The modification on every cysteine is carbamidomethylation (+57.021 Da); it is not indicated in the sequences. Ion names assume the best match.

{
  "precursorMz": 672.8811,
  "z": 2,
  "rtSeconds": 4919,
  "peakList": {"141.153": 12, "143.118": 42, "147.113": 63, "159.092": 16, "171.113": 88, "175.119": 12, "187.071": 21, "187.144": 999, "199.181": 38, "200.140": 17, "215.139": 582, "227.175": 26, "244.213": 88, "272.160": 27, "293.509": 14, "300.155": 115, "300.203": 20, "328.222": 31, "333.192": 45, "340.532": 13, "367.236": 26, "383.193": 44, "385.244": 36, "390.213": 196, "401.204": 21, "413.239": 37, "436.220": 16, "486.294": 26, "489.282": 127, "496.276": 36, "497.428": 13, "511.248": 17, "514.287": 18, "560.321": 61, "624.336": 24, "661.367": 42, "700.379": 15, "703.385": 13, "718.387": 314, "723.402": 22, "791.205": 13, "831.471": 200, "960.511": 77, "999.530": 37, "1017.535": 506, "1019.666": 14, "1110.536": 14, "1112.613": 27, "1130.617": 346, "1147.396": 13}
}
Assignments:
143.118	int. LG-28
147.113	y1
159.092	imm(W)
171.113	int. LG
187.071	int. GE
187.144	a2
199.181	int. LL-28
215.139	b2
227.175	int. LL
272.160	int. LGT
300.155	int. LGE
328.222	b3
333.192	y2
367.236	b4-18
385.244	b4
390.213	y3
401.204	int. ELGT
413.239	int. LLGE
486.294	a5
489.282	y4
496.276	b5-18
514.287	b5
560.321	y5
661.367	y6
700.379	y7-18
718.387	y7
831.471	y8
960.511	y9
999.530	y10-18
1017.535	y10
1112.613	y11-18
1130.617	y11
Call: TLLGELGTAVGWK
Estimated probability: 99%
PTMs: none; Calculated mass: 1343.7449 Da; Precursor error: +2.0 ppm; Explained intensity: 92%; Bonds covered: 11 of 12; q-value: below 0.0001; Observed mass: 1343.748 Da

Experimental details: Organism of origin: Entamoeba histolytica HM-1:IMSS. Sample details: strain: HM-1:IMSS; material: trophozoites; genotype: empty vector (pEhEx-HA mock); treatment: DSP crosslinking; medium: BIS medium; extract: anti-HA co-immunoprecipitation eluate. Enzymatic digestion was performed using trypsin. The instrument in this experiment was Orbitrap Fusion Lumos.